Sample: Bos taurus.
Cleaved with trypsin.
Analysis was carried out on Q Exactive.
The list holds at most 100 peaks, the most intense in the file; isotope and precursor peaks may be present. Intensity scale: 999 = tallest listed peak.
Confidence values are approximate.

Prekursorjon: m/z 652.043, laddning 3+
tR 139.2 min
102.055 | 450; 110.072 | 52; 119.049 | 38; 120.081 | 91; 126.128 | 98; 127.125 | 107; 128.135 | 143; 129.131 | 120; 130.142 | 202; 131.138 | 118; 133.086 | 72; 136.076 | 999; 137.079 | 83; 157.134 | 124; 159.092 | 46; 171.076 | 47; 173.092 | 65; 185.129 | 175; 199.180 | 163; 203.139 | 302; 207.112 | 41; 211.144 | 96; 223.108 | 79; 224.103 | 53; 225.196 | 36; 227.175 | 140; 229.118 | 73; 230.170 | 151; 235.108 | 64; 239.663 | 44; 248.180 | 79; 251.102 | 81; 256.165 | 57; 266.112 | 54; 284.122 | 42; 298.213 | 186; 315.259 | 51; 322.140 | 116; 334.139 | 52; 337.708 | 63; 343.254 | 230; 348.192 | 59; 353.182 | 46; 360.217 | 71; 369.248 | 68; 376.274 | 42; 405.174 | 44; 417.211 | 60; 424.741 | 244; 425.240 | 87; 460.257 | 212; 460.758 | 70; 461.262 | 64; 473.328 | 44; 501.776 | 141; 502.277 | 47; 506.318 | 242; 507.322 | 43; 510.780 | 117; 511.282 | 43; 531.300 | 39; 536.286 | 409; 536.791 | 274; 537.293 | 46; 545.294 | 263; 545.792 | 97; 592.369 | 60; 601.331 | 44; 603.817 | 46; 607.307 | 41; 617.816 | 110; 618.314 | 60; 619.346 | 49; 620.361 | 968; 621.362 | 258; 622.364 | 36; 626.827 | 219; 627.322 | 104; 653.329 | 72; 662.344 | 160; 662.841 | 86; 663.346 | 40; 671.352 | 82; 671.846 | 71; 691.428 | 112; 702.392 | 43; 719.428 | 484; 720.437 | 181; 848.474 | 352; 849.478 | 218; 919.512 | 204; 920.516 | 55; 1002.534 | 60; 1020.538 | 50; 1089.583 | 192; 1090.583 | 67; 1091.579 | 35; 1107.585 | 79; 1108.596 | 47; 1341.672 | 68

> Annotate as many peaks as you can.
203.139 = y2, 343.254 = b1, 506.318 = b2, 620.361 = b3, 719.428 = b4, 848.474 = b5, 919.512 = b6, 1107.585 = b8, 1341.672 = b10, 185.129 = y2-H2O, 298.213 = y3-H2O, 369.248 = y4-H2O, 1002.534 = b7-H2O, 1089.583 = b8-H2O, 315.259 = a1, 592.369 = a3, 173.092 = int AT, 199.180 = int LL-CO, 207.112 = int YA-CO, 223.108 = int SY-CO, 227.175 = int LL, 229.118 = int VE, 235.108 = int YA, 251.102 = int SY, 322.140 = int SYA, 348.192 = int YAL, 102.055 = immonium E, 136.076 = immonium Y, 230.170 = intact tag, 126.128 = reporter ion, 127.125 = reporter ion, 128.135 = reporter ion, 129.131 = reporter ion, 130.142 = reporter ion, 131.138 = reporter ion, 137.079 = immonium Y 13C, 507.322 = b2 13C, 621.362 = b3 13C, 622.364 = b3 13C2, 720.437 = b4 13C, 849.478 = b5 13C, 920.516 = b6 13C, 1090.583 = b8-H2O 13C, 1091.579 = b8-H2O 13C2, 1108.596 = b8 13C

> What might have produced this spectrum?
(tmt)-LYNVEATSYALLALLA
P(correct): 99%
Runners-up: none close

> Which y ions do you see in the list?
y2.